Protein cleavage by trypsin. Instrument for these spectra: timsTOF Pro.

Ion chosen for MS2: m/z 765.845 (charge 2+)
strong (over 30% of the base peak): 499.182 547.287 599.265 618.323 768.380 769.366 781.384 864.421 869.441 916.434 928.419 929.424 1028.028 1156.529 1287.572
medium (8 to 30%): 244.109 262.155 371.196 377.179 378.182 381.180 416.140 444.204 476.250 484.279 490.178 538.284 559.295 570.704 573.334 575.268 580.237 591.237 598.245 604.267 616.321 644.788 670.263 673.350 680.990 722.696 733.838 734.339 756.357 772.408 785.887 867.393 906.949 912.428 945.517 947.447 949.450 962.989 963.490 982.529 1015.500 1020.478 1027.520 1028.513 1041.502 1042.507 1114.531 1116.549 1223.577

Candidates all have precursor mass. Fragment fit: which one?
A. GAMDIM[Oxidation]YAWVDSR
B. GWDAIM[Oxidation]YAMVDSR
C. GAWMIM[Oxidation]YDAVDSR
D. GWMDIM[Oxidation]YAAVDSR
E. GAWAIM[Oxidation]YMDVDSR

It is D, GWMDIM[Oxidation]YAAVDSR. The matched b and y ions number 4 for A, 5 for B, 4 for C, 12 for D and 3 for E.

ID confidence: 99%
Assignments: 244.11: b2, 262.16: y2, 377.18: y3, 476.25: y4, 490.18: b4, 547.29: y5, 618.32: y6, 733.84: precursor-CH4SO++, 734.34: precursor-CH4SO++ isotope, 781.38: y7, 864.42: y8-CH4SO, 928.42: y8, 929.42: y8 isotope, 1041.50: y9, 1042.51: y9 isotope, 1156.53: y10, 1223.58: y11-CH4SO, 1287.57: y11
Probably co-isolated: IQEIIEQLDVTTSEYEKEK (3+, m/z 765.73): 371.20: b3, 484.28: b4, 912.43: y7, 1114.53: y9